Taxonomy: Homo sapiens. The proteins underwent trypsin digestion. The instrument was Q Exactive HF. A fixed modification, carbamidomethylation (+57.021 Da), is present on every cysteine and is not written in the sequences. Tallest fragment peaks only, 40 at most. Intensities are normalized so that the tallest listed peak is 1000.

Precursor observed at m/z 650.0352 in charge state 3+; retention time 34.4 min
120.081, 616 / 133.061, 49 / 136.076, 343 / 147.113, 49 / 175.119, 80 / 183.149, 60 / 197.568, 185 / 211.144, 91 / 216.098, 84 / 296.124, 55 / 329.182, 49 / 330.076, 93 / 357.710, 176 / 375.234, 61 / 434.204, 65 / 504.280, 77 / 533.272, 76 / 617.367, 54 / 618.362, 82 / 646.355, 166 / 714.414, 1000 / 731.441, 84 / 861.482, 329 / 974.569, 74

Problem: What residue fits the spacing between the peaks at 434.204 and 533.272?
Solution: Peak-to-peak difference 99.068; matches valine (V), residue mass 99.068.

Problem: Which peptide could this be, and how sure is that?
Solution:
1) FSQAVILSQLFPLESIR 99%

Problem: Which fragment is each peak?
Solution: y6 714.41, imm(F) 120.08, y7 861.48, y6++ 357.71, b6 646.36, PL internal 211.14, SQ internal 216.10, a6 618.36, y1 175.12, y4 504.28, b5 533.27, y8 974.57, b4 434.20, y3 375.23, PL-CO internal 183.15, y5 617.37, LSQ internal 329.18

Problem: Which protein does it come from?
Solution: Opiorphin prepropeptide (OPRPN, Q99935), residues 78 to 94.

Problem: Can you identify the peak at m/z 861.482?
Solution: Assignment for m/z 861.482: y7, i.e. the last 7 residues (FPLESIR), charge 1+.